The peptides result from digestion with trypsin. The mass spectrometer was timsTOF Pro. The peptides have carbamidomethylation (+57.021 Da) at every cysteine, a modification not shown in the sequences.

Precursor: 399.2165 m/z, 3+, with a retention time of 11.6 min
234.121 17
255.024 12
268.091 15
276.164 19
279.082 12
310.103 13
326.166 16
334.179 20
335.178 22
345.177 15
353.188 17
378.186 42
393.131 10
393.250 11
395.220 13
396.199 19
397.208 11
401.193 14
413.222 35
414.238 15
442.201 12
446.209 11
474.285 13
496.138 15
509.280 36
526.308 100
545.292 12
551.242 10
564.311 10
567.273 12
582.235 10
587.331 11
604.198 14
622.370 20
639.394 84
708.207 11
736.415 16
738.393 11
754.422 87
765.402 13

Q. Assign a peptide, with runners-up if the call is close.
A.
1. TKDPDILHTR	99%

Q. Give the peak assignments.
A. 276.164: y2, 345.177: b3, 395.220: y3-H2O, 396.199: y3-NH3, 413.222: y3, 509.280: y4-NH3, 526.308: y4, 622.370: y5-NH3, 639.394: y5, 736.415: y6-H2O, 754.422: y6, 765.402: b7-H2O

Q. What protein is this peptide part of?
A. Complement C3 (LOC115177199, A0A674DTC4, Salmo trutta), residues 438 to 447.